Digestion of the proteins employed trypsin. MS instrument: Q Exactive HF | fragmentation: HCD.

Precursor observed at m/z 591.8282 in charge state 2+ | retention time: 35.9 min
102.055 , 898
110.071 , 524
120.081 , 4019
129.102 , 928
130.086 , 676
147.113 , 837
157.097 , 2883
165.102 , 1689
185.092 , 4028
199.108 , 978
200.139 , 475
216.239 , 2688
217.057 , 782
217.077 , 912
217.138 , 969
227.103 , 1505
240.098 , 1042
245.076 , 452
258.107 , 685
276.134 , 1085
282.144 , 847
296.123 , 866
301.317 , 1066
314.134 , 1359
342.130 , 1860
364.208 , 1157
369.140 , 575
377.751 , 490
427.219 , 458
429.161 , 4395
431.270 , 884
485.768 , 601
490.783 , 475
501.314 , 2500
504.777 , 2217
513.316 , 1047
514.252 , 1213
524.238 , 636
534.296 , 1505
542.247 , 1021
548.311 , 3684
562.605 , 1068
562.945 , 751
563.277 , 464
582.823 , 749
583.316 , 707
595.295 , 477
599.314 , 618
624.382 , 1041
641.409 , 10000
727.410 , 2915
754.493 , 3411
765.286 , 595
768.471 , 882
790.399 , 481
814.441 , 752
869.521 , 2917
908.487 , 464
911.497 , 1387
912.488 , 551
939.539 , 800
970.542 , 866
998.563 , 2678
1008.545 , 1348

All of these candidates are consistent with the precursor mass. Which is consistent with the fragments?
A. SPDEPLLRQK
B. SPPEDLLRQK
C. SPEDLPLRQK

C. Matched b and y ions stand at 9 for A, 7 for B and 13 for C.

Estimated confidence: confident
Peaks accounted for:
147.113	y1 +K
431.270	y3 +RQ
641.409	y5 +PL
754.493	y6 +L
377.751	y6++
869.521	y7 +D
998.563	y8 +E
548.311	y9++ +P
185.092	b2 +SP
314.134	b3 +E
429.161	b4 +D
542.247	b5 +L
908.487	b8 +PLR
129.102	y1-H2O
130.086	y1-NH3
624.382	y5-NH3
490.783	y8-H2O++
296.123	b3-H2O
524.238	b5-H2O
157.097	a2
514.252	a5
582.823	prec-H2O++
583.316	prec-NH3++
199.108	internal PE-CO
227.103	internal PE
245.076	internal ED
342.130	internal PED
102.055	Imm-E
Likely co-fragmented peptide: FQEQECPPSPEPTRK [z=3] - b2 276.134, y4 501.314, y6 727.410, b6 765.286, y7 814.441, y8 911.497, y9 1008.545